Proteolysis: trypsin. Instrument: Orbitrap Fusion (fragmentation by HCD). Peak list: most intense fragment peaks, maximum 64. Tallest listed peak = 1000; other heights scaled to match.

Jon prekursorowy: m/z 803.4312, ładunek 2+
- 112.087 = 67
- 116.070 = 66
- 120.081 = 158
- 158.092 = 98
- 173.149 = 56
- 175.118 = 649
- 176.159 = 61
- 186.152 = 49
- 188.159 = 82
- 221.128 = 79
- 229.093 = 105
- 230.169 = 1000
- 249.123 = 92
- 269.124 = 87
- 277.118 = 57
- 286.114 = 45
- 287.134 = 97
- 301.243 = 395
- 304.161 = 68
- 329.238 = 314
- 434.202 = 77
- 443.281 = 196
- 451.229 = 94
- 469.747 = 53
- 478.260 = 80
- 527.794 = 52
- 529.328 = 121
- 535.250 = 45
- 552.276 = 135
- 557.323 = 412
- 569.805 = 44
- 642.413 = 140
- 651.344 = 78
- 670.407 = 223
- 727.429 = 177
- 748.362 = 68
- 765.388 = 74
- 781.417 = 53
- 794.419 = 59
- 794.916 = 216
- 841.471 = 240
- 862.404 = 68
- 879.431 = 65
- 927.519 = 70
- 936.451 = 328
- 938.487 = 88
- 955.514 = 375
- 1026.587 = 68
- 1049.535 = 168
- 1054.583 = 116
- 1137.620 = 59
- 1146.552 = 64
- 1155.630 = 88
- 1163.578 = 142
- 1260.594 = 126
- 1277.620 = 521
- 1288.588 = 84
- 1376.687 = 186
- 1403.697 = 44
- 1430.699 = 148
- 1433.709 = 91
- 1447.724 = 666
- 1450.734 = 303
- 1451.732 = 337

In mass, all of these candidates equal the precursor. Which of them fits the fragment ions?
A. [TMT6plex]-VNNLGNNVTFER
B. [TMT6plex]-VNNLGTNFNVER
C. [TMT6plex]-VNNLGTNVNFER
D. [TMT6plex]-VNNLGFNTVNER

Choice A ([TMT6plex]-VNNLGNNVTFER). Matched b and y ions: 20 for A, 12 for B, 14 for C and 12 for D.

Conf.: high
Fragment annotation:
112.087 Imm-R-NH3
120.081 Imm-F
158.092 y1-NH3
175.118 y1
221.128 int(TF-CO)
229.093 int(NN)
230.169 cleaved tag
249.123 int(TF)
277.118 int(FE)
286.114 int(GNN)
287.134 y2-NH3
301.243 a1
304.161 y2
329.238 b1
434.202 y3-NH3
443.281 b2
451.229 y3
529.328 a3
535.250 y4-NH3
552.276 y4
557.323 b3
642.413 a4
651.344 y5
670.407 b4
727.429 b5
748.362 y6-NH3
765.388 y6
794.419 precursor-H2O 2+
794.916 precursor-NH3 2+
841.471 b6
862.404 y7-NH3
879.431 y7
927.519 a7
936.451 y8
938.487 b7-NH3
955.514 b7
1026.587 a8
1049.535 y9
1054.583 b8
1137.620 b9-H2O
1146.552 y10-NH3
1155.630 b9
1163.578 y10
1260.594 y11-NH3
1277.620 y11